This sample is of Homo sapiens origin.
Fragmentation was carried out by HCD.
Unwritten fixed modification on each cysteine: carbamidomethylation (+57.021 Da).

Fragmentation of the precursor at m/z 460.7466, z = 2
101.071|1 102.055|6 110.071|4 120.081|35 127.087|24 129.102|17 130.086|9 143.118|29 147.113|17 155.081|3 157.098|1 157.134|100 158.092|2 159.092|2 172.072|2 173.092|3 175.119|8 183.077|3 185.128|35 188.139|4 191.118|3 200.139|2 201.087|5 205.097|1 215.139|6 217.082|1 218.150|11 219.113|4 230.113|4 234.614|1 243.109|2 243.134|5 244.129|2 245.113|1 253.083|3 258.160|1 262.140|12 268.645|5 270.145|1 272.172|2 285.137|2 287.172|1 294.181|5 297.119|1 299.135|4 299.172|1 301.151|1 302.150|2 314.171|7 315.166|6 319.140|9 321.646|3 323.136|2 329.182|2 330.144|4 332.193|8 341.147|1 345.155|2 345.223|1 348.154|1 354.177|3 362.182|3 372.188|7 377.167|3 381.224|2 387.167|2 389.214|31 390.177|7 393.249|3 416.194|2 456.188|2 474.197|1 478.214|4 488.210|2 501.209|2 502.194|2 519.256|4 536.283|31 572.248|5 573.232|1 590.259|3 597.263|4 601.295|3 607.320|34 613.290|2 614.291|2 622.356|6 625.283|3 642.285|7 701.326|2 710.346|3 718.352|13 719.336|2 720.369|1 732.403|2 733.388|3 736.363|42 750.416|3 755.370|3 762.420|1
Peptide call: ALEAFGNAK
ID confidence: very high
Modified residues: none
Calculated mass: 919.4763 Da
Backbone bonds with an ion: 7 of 8
Precursor neutral mass: 919.479 Da
Residues whose order the peaks leave open: A1-L2
What each peak is:
147.113  y1
218.150  y2
332.193  y3
389.214  y4
536.283  y5
268.645  y5^2
607.320  y6
736.363  y7
185.128  b2
314.171  b3
129.102  y1-H2O
130.086  y1-NH3
200.139  y2-H2O
315.166  y3-NH3
372.188  y4-NH3
519.256  y5-NH3
718.352  y7-H2O
719.336  y7-NH3
157.134  a2
172.072  int. GN
173.092  int. EA-CO
183.077  int. EA-H2O
191.118  int. AF-CO
201.087  int. EA
205.097  int. FG
215.139  int. LE-CO
219.113  int. AF
243.109  int. GNA
243.134  int. LE
319.140  int. FGN
330.144  int. EAF-H2O
348.154  int. EAF
390.177  int. AFGN
102.055  immonium E
120.081  immonium F